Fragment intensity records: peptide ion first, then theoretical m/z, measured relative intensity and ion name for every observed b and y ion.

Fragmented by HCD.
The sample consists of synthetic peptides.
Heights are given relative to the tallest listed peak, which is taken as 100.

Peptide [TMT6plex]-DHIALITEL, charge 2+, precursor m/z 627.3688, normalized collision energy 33
132.102  2 [y1]
261.145  4 [y2]
333.692  88 [b4++]
345.197  3 [b1]
362.192  10 [y3]
390.234  100 [b5++]
446.776  17 [b6++]
475.276  3 [y4]
482.256  15 [b2]
497.300  14 [b7++]
561.821  8 [b8++]
595.340  15 [b3]
666.377  38 [b4]
779.461  48 [b5]
892.545  20 [b6]
993.593  3 [b7]
1122.636  1 [b8]

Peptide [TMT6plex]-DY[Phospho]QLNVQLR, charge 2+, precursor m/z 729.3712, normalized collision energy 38
175.119  100 [y1]
288.203  25 [y2]
345.197  54 [b1]
416.262  26 [y3]
515.330  22 [y4]
588.227  19 [b2]
629.373  23 [y5]
716.285  67 [b3]
742.457  17 [y6]
829.369  33 [b4]
870.516  13 [y7]
943.412  66 [b5]
1042.481  32 [b6]
1113.545  26 [y8]
1170.539  17 [b7]

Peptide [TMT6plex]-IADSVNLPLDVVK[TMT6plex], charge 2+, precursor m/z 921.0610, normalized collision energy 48
343.254  54 [b1]
376.276  51 [y1]
414.291  24 [b2]
475.344  21 [y2]
529.318  100 [b3]
574.413  17 [y3]
616.350  50 [b4]
689.440  5 [y4]
714.419  2 [y11++]
715.419  18 [b5]
829.462  34 [b6]
899.576  7 [y6]
942.546  4 [b7]
1012.660  1 [y7]
1267.710  1 [b10]

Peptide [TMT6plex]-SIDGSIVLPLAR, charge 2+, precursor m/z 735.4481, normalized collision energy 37
175.119  56 [y1]
246.156  6 [y2]
317.202  40 [b1]
359.240  1 [y3]
430.286  15 [b2]
456.293  28 [y4]
545.313  73 [b3]
569.377  12 [y5]
602.335  8 [b4]
668.445  12 [y6]
689.367  39 [b5]
781.529  7 [y7]
802.451  58 [b6]
868.561  6 [y8]
901.519  69 [b7]
925.583  100 [y9]
1014.603  42 [b8]
1040.610  30 [y10]
1111.656  2 [b9]
1153.694  17 [y11]
1224.740  4 [b10]

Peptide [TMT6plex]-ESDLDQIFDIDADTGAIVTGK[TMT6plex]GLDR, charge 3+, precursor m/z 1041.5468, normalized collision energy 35
175.119  48 [y1]
290.146  5 [y2]
359.213  22 [b1]
403.230  2 [y3]
409.258  2 [y5++]
437.769  6 [y6++]
446.245  7 [b2]
460.251  10 [y4]
488.293  8 [y7++]
537.827  10 [y8++]
561.272  65 [b3]
594.369  10 [y9++]
629.888  8 [y10++]
658.398  13 [y11++]
674.356  29 [b4]
708.922  88 [y12++]
766.436  7 [y13++]
789.383  92 [b5]
801.954  57 [y14++]
859.468  11 [y15++]
874.531  14 [y6]
916.010  29 [y16++]
917.441  100 [b6]
973.523  9 [y17++]
975.578  32 [y7]
1030.525  59 [b7]
1047.057  11 [y18++]
1074.647  31 [y8]
1103.599  5 [y19++]
1167.629  11 [y20++]
1177.594  17 [b8]
1187.731  17 [y9]
1258.768  9 [y10]
1281.684  7 [y22++]
1292.621  53 [b9]
1315.790  21 [y11]
1382.714  3 [y24++]
1405.705  9 [b10]
1416.837  17 [y12]
1474.761  10 [b24++]
1520.732  16 [b11]
1531.864  11 [y13]
1602.901  10 [y14]
1706.796  8 [b13]
1717.928  10 [y15]

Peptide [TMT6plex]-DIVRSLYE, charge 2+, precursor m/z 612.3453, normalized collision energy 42
148.060  16 [y1]
311.124  32 [y2]
345.197  68 [b1]
357.229  46 [b4++]
400.745  20 [b5++]
457.287  23 [b6++]
458.281  93 [b2]
538.819  10 [b7++]
557.350  66 [b3]
667.341  13 [y5]
766.409  24 [y6]
800.483  3 [b5]
879.493  100 [y7]
913.567  3 [b6]

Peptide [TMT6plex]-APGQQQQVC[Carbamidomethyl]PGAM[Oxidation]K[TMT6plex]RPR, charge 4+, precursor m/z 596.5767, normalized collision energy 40
175.119  13 [y1]
262.515  2 [y4+++]
272.172  12 [y2]
301.207  96 [b1]
386.564  3 [y8+++]
393.269  4 [y4++]
398.260  5 [b2]
439.908  2 [y9+++]
455.282  100 [b3]
530.816  2 [y7++]
579.342  17 [y8++]
583.340  98 [b4]
659.358  14 [y9++]
662.682  2 [y15+++]
708.892  12 [y10++]
711.399  39 [b5]
772.921  8 [y11++]
836.951  4 [y12++]
839.457  17 [b6]
967.516  8 [b7]
1066.584  2 [b8]

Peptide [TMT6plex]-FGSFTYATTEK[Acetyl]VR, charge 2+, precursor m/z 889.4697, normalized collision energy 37
175.119  100 [y1]
274.187  17 [y2]
377.239  54 [b1]
434.260  36 [b2]
444.293  56 [y3]
521.292  49 [b3]
573.336  11 [y4]
668.361  36 [b4]
674.383  13 [y5]
769.408  49 [b5]
775.431  13 [y6]
846.468  19 [y7]
932.472  32 [b6]
1003.509  28 [b7]
1009.531  19 [y8]
1104.556  10 [b8]
1110.579  18 [y9]
1205.604  5 [b9]
1257.647  12 [y10]
1334.647  11 [b10]
1344.679  7 [y11]
1401.701  20 [y12]
1504.752  3 [b11]
1603.821  5 [b12]

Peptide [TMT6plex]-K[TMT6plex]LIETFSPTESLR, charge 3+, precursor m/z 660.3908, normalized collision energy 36
175.119  64 [y1]
288.203  6 [y2]
294.218  47 [b1++]
350.760  84 [b2++]
351.693  14 [y6++]
375.235  40 [y3]
395.209  3 [y7++]
407.302  73 [b3++]
471.823  100 [b4++]
504.278  8 [y4]
522.347  74 [b5++]
595.881  49 [b6++]
605.325  14 [y5]
639.397  85 [b7++]
687.924  3 [b8++]
700.512  9 [b2]
702.378  63 [y6]
738.447  19 [b9++]
789.410  47 [y7]
802.969  18 [b10++]
813.596  7 [b3]
846.485  12 [b11++]
903.027  12 [b12++]
936.479  30 [y8]
942.639  10 [b4]
1037.526  42 [y9]
1043.687  8 [b5]
1166.569  48 [y10]
1190.755  7 [b6]
1277.787  11 [b7]
1279.653  18 [y11]
1392.737  15 [y12]

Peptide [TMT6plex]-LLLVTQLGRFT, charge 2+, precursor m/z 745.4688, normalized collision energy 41
120.066  1 [y1]
267.134  12 [y2]
343.254  91 [b1]
423.235  3 [y3]
456.338  82 [b2]
480.257  9 [y4]
569.422  100 [b3]
593.341  10 [y5]
612.406  18 [b9++]
668.491  64 [b4]
685.940  2 [b10++]
721.399  11 [y6]
769.539  28 [b5]
822.447  24 [y7]
897.597  23 [b6]
921.515  28 [y8]
1010.681  6 [b7]
1034.599  33 [y9]
1067.703  9 [b8]
1147.683  42 [y10]

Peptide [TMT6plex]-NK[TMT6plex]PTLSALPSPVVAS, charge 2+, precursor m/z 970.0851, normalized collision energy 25
276.155  2 [y3]
344.213  1 [b1]
472.277  25 [y5]
559.309  1 [y6]
585.866  8 [b7++]
642.408  60 [b8++]
656.361  49 [y7]
690.934  7 [b9++]
701.471  7 [b2]
734.450  44 [b10++]
769.445  8 [y8]
782.977  2 [b11++]
832.511  74 [b12++]
882.045  100 [b13++]
917.564  75 [b14++]
927.515  1 [y10]
1012.656  4 [b5]
1099.688  2 [b6]
1170.725  8 [b7]
1238.699  1 [y13]
1283.809  42 [b8]
1467.894  7 [b10]